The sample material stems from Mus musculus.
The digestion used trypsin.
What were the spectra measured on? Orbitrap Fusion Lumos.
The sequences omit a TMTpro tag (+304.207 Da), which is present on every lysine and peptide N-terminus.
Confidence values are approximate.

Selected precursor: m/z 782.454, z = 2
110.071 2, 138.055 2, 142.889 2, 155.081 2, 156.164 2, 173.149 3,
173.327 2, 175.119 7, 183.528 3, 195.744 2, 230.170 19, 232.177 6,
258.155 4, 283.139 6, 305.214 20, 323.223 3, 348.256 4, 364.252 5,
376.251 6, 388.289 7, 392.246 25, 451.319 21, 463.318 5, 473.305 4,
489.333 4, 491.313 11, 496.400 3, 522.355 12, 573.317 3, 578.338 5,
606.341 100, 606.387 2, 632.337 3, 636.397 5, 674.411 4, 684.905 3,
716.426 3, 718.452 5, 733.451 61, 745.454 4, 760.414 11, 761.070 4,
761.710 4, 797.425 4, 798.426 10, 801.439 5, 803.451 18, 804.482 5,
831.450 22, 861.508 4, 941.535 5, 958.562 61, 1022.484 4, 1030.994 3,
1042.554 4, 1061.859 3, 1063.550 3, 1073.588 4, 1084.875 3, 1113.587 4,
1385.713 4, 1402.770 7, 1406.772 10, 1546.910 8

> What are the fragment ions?
451.319 -> y1+, 522.355 -> y2+, 636.397 -> y3+, 733.451 -> y4+, 804.482 -> y5+, 861.508 -> y6+, 958.562 -> y7+, 1073.588 -> y8+, 392.246 -> b1+, 491.313 -> b2+, 606.341 -> b3+, 760.414 -> b5+, 831.450 -> b6+, 1042.554 -> b8+, 1113.587 -> b9+, 716.426 -> y4-NH3+, 941.535 -> y7-NH3+, 473.305 -> b2-H2O+, 364.252 -> a1+, 463.318 -> a2+, 803.451 -> a6+, 155.081 -> int. PG, 283.139 -> int. APN, 305.214 -> tag ion

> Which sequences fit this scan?
SVDPGAPNAK
Confidence: very strong
Other contenders: none

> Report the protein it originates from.
Talin-2 (Tln2, Q71LX4), residues 1326 to 1335.